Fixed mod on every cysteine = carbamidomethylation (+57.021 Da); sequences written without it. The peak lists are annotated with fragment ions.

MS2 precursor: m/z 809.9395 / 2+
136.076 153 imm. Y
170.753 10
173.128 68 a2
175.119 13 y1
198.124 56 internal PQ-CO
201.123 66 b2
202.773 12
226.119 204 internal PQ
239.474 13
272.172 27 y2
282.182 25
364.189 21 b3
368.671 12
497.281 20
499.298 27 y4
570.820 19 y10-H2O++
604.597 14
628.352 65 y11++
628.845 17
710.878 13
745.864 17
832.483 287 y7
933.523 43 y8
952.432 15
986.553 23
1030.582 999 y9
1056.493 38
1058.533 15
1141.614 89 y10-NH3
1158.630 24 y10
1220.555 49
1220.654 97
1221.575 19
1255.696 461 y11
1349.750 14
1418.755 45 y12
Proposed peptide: SLYPQPTPHVNIPR
Probability: 99%
Modified residues: none
Formula: C74H115N21O20
Calculated monoisotopic mass: 1617.8627 Da
Mass error: +1.1 ppm
Matched intensity: 86%
Bonds covered: 9 of 13
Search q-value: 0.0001
Protein match: Insulin-degrading enzyme (LOC113505516, A0A7E5WU41)
Location: 996-1009
Species: Trichoplusia ni
Neutral mass: 1617.864 Da
Order not fixed by the main ion series: S1-L2, P8-V10, N11-I12

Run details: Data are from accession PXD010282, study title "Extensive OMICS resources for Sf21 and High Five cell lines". Species listed for the study: Spodoptera frugiperda and Trichoplusia ni. Experimental condition: strain: High Five; material: cells; extract: tryptic peptides, high pH reversed-phase prefractionated; method: MaxQuant Andromeda peak list, HCD FTMS. The proteins were cleaved with trypsin. Peaks come from MaxQuant's processed lists, in which most multiply charged fragments are given as 1+.